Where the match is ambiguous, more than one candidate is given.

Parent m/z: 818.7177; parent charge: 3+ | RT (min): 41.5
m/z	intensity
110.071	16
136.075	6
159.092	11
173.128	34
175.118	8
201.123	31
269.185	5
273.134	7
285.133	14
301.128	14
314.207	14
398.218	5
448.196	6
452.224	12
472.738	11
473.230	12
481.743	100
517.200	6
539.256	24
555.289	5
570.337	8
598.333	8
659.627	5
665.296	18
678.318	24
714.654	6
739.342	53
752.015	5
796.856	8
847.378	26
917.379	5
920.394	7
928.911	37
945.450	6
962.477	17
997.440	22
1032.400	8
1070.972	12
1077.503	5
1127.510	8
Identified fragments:
175.118: y1
452.224: y3
678.318: y5
962.477: y7
481.743: y7++
1077.503: y8
539.256: y8++
739.342: y11++
796.856: y12++
847.378: y13++
928.911: y14++
997.440: y15++
1070.972: y16++
1127.510: y17++
752.015: y17+++
201.123: b2
314.207: b3
598.333: b5
945.450: y7-NH3
472.738: y7-H2O++
473.230: y7-NH3++
920.394: y14-NH3++
173.128: a2
570.337: a5
273.134: internal HY-CO
285.133: internal FH
301.128: internal HY
398.218: internal LFH
448.196: internal FHY
517.200: internal HYTD
110.071: immonium H
136.075: immonium Y
159.092: immonium W
Candidate peptides:
1. SILFHYTDWVDDQRPENYR (99%)
PTMs: none
Monoisotopic mass: 2453.1400 Da
Source protein: Cholinesterase (BCHE, P06276)
Protein positions: 396-414
Taxon: Homo sapiens
Residues the ladder does not order: S1-I2, W9-D11, Q13-R14, P15-E16, N17-Y18

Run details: The sample was sourced from Homo sapiens. The experiment used HCD for fragmentation.